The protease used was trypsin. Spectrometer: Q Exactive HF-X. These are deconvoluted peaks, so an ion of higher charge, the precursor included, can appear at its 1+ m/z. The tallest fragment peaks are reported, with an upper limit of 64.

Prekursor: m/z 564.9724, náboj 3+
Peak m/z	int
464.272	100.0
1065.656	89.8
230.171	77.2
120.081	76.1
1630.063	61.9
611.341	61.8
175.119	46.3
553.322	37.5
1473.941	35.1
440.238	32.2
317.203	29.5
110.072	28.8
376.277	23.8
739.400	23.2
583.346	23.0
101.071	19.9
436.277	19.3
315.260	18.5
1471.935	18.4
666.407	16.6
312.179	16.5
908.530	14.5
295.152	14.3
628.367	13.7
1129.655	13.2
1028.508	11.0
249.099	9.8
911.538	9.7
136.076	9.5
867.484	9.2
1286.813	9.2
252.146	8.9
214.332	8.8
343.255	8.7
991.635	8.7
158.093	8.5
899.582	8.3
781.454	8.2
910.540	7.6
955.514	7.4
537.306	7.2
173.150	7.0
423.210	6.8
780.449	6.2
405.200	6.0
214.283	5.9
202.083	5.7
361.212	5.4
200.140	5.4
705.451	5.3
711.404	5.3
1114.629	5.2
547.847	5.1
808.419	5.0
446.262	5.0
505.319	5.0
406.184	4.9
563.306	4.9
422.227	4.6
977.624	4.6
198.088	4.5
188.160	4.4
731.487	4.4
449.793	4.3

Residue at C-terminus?
Residue: arginine (R).

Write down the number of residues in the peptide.
Residue count: 12.

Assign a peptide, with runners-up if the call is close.
(+229.16)-SFFQSSNLIQHR 99%

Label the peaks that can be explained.
175.119  y1
312.179  y2
440.238  y3
553.322  y4
666.407  y5
780.449  y6
867.484  y7
317.203  b1
464.272  b2
611.341  b3
739.400  b4
158.093  y1-NH3
295.152  y2-NH3
422.227  y3-H2O
423.210  y3-NH3
446.262  b2-H2O
808.419  b5-H2O
436.277  a2
583.346  a3
711.404  a4
202.083  int(SN)
101.071  imm. Q
110.072  imm. H
120.081  imm. F
230.171  tag ion

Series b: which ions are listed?
b1, b2, b3 and b4.

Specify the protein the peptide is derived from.
Zinc finger protein 22 (ZNF22, P17026), residues 91 to 102.